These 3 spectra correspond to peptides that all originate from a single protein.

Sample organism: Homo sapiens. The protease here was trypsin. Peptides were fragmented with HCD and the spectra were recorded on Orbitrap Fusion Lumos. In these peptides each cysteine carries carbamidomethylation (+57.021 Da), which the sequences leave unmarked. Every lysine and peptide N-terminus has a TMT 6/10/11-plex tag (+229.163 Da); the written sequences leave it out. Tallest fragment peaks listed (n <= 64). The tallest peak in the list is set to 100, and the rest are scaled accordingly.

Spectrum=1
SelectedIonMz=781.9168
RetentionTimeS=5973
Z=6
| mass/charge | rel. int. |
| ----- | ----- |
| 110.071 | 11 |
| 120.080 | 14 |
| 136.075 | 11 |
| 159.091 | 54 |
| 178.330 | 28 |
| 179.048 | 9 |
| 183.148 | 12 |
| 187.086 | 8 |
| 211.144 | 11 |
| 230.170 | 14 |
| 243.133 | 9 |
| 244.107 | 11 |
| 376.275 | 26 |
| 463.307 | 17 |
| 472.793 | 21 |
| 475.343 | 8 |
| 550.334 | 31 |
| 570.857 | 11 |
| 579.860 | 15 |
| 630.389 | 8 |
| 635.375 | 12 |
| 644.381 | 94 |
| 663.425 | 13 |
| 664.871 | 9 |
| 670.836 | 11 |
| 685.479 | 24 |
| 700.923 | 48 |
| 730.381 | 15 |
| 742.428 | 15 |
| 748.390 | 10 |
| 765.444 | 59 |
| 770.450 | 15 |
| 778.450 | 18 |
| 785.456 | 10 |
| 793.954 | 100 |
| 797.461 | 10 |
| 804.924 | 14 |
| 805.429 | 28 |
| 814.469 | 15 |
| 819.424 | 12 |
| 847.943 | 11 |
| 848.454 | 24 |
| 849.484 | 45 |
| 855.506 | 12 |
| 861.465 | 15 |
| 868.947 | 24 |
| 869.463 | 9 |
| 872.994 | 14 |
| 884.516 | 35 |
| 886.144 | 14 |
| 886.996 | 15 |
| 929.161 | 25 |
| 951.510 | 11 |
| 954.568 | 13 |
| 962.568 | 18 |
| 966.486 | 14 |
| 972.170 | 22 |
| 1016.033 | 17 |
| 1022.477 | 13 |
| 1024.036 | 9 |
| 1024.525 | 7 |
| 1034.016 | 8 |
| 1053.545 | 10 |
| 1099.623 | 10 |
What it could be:
1. KIEDLTELEGWEELEDNEKEQITQHIADLSSK | 0.99
Fragment ions:
110.07  immonium H
159.09  immonium W
230.17  tag ion
243.13  internal-IE
244.11  internal-GW
376.28  y1+
463.31  y2+
472.79  b4++
550.33  y3+
570.86  b6-H2O++
579.86  b6++
635.38  b7-H2O++
644.38  b7++
663.43  y4+
664.87  y10++
700.92  b8++
765.44  b9++
778.45  y5+
793.95  b10++
805.43  y17+++
848.45  y18+++
849.48  y6+
886.14  y19+++
887.00  b11++
929.16  y20+++
951.51  b12++
962.57  y7+
972.17  y21+++
1016.03  b13++
1099.62  y8+

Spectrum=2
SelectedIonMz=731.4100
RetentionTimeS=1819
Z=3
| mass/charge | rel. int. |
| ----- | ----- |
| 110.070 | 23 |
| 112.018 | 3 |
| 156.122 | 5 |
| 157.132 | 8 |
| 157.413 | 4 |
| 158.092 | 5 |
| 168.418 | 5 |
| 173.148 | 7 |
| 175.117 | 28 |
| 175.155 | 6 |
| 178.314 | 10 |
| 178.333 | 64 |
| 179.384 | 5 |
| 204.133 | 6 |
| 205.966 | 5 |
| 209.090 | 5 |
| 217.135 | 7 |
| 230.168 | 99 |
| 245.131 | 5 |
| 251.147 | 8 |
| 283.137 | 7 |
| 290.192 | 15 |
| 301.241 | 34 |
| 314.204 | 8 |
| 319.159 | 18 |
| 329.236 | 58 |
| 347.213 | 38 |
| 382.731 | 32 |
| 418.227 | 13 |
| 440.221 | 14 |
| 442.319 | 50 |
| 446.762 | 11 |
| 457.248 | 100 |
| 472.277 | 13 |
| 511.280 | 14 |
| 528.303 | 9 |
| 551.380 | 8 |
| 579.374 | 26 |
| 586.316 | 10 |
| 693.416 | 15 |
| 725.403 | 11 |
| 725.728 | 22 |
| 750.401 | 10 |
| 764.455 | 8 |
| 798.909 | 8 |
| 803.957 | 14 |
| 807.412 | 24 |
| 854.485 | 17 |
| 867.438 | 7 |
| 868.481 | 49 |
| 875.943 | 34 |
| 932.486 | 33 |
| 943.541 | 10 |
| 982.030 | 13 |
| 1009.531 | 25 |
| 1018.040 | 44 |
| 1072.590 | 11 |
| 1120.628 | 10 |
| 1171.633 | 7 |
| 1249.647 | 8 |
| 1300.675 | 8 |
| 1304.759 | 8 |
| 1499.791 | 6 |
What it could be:
1. VLHNAQEVEKEPGQR | 0.99
Fragment ions:
110.07  immonium H
158.09  y1-NH3+
175.12  y1+
230.17  tag ion
251.15  internal-LH
283.14  internal-PGQ
290.19  b3++
301.24  a1+
329.24  b1+
347.21  b4++
382.73  b5++
440.22  y4-NH3+
442.32  b2+
446.76  b6++
457.25  y4+
472.28  y6++
511.28  b7++
551.38  a3+
579.37  b3+
693.42  b4+
725.40  precursor-H2O+++
725.73  precursor-NH3+++
750.40  y11++
764.46  b5+
798.91  y12-NH3++
803.96  b10++
807.41  y12++
867.44  y13-NH3++
868.48  b11++
875.94  y13++
932.49  y14++
943.54  y6+
1009.53  b14++
1072.59  y7+
1120.63  b8+
1171.63  y8+
1249.65  b9+
1300.68  y9+
1499.79  y11+

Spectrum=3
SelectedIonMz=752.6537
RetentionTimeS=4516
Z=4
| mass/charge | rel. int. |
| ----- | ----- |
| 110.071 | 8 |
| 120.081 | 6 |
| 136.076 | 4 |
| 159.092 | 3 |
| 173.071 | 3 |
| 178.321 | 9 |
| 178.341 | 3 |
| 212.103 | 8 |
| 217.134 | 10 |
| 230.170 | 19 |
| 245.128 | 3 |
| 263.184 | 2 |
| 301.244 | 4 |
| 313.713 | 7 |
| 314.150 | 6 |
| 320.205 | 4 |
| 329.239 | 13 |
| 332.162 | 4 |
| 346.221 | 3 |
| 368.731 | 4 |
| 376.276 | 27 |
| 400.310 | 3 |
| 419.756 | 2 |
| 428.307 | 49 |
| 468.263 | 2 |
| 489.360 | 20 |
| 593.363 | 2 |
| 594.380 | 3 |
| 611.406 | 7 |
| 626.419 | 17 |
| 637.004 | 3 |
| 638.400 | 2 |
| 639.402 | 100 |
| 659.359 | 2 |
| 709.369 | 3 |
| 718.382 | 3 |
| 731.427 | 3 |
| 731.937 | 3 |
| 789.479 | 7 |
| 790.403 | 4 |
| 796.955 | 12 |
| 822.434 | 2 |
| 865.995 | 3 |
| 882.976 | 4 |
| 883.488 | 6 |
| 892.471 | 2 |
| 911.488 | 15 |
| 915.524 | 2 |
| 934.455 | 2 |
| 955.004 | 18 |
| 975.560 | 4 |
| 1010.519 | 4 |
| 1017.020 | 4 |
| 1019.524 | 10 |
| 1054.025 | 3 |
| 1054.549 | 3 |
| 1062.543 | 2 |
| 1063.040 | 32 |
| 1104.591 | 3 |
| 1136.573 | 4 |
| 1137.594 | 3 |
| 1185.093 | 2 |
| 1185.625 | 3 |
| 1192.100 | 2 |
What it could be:
1. VVPNPFSESGGDMKEWYHIK | 0.99
Fragment ions:
110.07  immonium H
120.08  immonium F
136.08  immonium Y
159.09  immonium W
212.10  internal-PN
217.13  internal-PF-CO
230.17  tag ion
245.13  internal-PF
301.24  a1+
313.71  y3++
314.15  internal-PFS-H2O
329.24  b1+
332.16  internal-PFS
376.28  y1+
400.31  a2+
428.31  b2+
489.36  y2+
611.41  a4+
626.42  y3+
637.00  y12+++
639.40  b4+
731.43  y7++
789.48  y4+
790.40  y16+++
796.96  y8++
882.98  y10++
911.49  y11++
955.00  y12++
975.56  y5+
1010.52  y13-H2O++
1017.02  b15++
1019.52  y13++
1054.03  y14-H2O++
1063.04  y14++
1104.59  y6+
1136.57  y15++
1185.09  y16++

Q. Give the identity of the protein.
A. DNA ligase 3 (LIG3, P49916).

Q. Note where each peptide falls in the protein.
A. VVPNPFSESGGDMKEWYHIK (122-141), KIEDLTELEGWEELEDNEKEQITQHIADLSSK (156-187), VLHNAQEVEKEPGQR (454-468).

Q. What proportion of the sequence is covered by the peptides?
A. A total of 67 of 1009 residues (7%).